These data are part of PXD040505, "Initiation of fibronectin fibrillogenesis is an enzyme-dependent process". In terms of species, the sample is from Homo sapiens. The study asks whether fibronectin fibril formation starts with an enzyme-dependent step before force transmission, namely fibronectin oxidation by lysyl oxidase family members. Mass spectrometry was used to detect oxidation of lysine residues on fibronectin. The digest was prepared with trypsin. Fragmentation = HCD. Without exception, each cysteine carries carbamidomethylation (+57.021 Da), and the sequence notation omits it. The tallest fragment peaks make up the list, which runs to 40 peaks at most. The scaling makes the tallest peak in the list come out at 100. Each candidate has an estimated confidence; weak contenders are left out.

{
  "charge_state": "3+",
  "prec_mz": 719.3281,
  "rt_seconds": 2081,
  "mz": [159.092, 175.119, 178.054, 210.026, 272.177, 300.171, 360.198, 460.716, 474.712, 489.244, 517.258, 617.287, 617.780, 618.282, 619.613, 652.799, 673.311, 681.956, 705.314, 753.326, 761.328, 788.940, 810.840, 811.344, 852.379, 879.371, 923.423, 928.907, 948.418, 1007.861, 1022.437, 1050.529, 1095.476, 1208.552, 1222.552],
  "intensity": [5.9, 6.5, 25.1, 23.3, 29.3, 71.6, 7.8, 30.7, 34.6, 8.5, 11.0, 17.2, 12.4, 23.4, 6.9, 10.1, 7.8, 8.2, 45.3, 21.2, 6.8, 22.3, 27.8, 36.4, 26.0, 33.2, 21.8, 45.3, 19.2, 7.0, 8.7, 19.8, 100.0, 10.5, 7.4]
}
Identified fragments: y10 (1095.48), b2 (300.17), y6 (705.31), y16++ (928.91), b6 (811.34), b7++ (474.71), y15++ (879.37), a2 (272.18), y14++ (810.84), y7 (852.38), y5 (618.28), y8 (923.42), y13++ (753.33), b7 (948.42), b10++ (617.29), y11 (1208.55), b11++ (652.80), y4 (489.24), y12++ (673.31), y3 (360.20), b13-NH3++ (761.33), y1 (175.12), imm. W (159.09)
Call: IWVHN[Deamidated]CHIGDAFSEEANR - 99%
Chemical formula: C93H134N28O30S
Monoisotopic mass: 2154.9541 Da
Share of listed intensity explained: 77%
Backbone bonds with an ion: 14 of 17
Protein match: Lysyl oxidase homolog 3 (LOXL3, P58215)
Taxon: Homo sapiens
Observed mass: 2154.962 Da